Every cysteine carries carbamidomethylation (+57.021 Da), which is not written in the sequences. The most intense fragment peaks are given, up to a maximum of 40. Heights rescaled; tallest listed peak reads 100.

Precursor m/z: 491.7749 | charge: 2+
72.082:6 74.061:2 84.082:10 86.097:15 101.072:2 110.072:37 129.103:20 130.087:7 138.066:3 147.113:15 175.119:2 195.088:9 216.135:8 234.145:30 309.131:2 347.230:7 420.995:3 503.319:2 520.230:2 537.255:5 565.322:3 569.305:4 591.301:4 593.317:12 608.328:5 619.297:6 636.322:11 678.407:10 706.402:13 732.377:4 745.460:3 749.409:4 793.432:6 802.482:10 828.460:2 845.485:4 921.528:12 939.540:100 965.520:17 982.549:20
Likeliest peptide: HGNK(carb)GVISK
Match probability: 0.90
Modified residues: carbamylation on K4 | Chemical formula: C41H71N15O13 | Calculated mass: 981.5356 Da | Precursor error: -0.3 ppm | Backbone bonds with an ion: 8 of 8 | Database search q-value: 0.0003 | Order not fixed by the main ion series: none
Identified fragments: 110.07 -> H immonium, 234.15 -> y2, 982.55 -> precursor, 129.10 -> y1-H2O, 147.11 -> y1, 86.10 -> L/I immonium, 636.32 -> b6, 84.08 -> K-NH3 immonium, 195.09 -> b2, 216.14 -> y2-H2O, 130.09 -> y1-NH3, 347.23 -> y3, 619.30 -> b6-NH3, 72.08 -> V immonium, 608.33 -> a6, 537.26 -> b5, 749.41 -> b7, 845.49 -> y8, 732.38 -> b7-NH3, 828.46 -> y8-NH3, 503.32 -> y5, 309.13 -> b3, 520.23 -> b5-NH3

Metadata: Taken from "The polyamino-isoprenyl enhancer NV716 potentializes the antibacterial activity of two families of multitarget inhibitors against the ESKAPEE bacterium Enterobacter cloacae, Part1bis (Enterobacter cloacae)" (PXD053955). The sample was prepared from Enterobacter cloacae. The peptides result from digestion with trypsin. Data acquired on Q Exactive Plus. Processing: isotope clusters collapsed and converted to charge 1; other peaks left as measured.